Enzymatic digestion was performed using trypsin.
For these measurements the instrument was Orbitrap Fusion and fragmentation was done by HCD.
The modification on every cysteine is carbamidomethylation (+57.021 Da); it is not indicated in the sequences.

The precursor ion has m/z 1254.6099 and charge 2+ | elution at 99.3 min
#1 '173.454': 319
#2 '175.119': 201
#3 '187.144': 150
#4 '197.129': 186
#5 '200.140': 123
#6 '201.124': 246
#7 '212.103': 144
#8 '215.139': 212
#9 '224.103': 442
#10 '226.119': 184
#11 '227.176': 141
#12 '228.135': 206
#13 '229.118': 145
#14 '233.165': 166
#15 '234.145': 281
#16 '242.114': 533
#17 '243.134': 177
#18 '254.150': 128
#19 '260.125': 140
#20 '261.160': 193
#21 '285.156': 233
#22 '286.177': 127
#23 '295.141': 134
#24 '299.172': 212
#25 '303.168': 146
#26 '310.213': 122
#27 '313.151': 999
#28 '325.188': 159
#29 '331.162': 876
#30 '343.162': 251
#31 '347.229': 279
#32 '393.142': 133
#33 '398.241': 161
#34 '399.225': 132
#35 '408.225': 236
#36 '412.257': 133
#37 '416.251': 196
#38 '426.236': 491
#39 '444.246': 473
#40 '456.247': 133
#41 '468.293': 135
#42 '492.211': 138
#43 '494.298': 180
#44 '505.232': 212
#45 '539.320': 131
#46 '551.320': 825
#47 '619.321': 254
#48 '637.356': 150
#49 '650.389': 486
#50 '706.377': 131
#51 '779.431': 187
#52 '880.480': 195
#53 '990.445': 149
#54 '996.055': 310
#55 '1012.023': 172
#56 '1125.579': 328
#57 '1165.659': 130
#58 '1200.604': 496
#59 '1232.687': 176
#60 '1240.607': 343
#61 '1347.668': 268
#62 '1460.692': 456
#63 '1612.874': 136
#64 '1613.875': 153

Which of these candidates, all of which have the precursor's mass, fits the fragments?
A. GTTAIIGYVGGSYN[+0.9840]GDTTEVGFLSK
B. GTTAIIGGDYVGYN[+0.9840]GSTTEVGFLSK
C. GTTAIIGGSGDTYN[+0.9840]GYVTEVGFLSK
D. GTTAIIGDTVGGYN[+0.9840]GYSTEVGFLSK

GTTAIIGGDYVGYN[+0.9840]GSTTEVGFLSK, candidate B. Ion types: b and y; matched: 11 for A, 13 for B, 10 for C and 10 for D.

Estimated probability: 0.99
Marked peaks: y2 +SK 234.145, y3 +L 347.229, y4 +F 494.298, y5 +G 551.320, y6 +V 650.389, y7 +E 779.431, y8 +T 880.480, y11 +GST 1125.579, y12 +N[+0.9840] 1240.607, y14 +GY 1460.692, b3 +GTT 260.125, b4 +A 331.162, b5 +I 444.246, b3-H2O 242.114, b4-H2O 313.151, b5-H2O 426.236, b6-H2O 539.320, a4 303.168, a5 416.251, int LS 201.124, int II 227.176, int IGG 228.135, int EV 229.118, int FL-CO 233.165, int FL 261.160, int TAI 286.177, int IGGD 343.162, int GGDY 393.142